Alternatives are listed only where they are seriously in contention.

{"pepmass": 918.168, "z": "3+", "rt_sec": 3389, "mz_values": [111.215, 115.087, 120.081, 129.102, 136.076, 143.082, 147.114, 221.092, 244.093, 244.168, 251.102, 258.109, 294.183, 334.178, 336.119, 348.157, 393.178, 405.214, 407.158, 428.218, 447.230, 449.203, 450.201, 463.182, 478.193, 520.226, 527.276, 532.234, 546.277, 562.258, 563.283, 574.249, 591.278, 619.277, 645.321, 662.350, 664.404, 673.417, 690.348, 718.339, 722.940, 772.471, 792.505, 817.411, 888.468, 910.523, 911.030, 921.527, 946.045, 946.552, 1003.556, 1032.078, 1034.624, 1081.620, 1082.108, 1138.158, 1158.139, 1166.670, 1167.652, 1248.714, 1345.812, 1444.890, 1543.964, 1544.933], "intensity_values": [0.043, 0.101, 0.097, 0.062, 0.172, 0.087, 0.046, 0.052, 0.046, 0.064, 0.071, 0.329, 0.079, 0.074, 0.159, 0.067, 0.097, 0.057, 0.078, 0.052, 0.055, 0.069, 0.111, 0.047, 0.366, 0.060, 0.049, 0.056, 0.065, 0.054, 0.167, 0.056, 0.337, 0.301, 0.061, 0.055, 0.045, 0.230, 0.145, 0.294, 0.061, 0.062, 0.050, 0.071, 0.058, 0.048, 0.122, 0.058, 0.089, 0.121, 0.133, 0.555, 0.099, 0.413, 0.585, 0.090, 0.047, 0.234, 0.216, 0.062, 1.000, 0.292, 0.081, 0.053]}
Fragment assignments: 147.114 -> y(1), 294.183 -> y(2), 664.404 -> y(5), 792.505 -> y(6), 921.527 -> y(7), 1034.624 -> y(8), 1345.812 -> y(11), 673.417 -> y(11)++, 1444.890 -> y(12), 722.940 -> y(12)++, 1543.964 -> y(13), 772.471 -> y(13)++, 910.523 -> y(15)++, 946.045 -> y(16)++, 1003.556 -> y(17)++, 1032.078 -> y(18)++, 1081.620 -> y(19)++, 1138.158 -> y(20)++, 1166.670 -> y(21)++, 143.082 -> b(2), 258.109 -> b(3), 478.193 -> b(5), 591.278 -> b(6), 690.348 -> b(7), 129.102 -> y(1)-H2O, 405.214 -> y(3)-H2O, 1158.139 -> y(21)-NH3++, 115.087 -> a(2), 450.201 -> a(5), 563.283 -> a(6), 662.350 -> a(7), 221.092 -> internal YG, 244.093 -> internal GDA, 334.178 -> internal YGI, 336.119 -> internal DYG, 348.157 -> internal AFE, 407.158 -> internal ADYG, 449.203 -> internal DYGI, 463.182 -> internal DAFE, 120.081 -> immonium F, 136.076 -> immonium Y, 946.552 -> y(16)++ 13C
Candidate sequences:
* AADYGIVGDAFEVVPTLIEKLKEFK, probability 0.99
Modifications: none | Theoretical neutral mass: 2751.4735 Da | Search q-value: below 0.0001 | Protein match: Electron transfer flavoprotein alpha subunit (Celly_1954, F0RD75) | Position in protein: 294-318 | Precursor neutral mass: 2751.482 Da | Residues the ladder does not order: F11-E12, P15-L17, L21-E23

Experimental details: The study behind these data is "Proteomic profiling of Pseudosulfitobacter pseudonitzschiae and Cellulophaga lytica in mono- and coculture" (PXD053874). The study's record names Cellulophaga lytica and Pseudosulfitobacter pseudonitzschiae. Conditions of this sample: material: cells from agar colonies; medium: RMAR agar (1.2% agar). The digestion used trypsin. The fragmentation method was HCD, and the measurements were made on Orbitrap Exploris 480.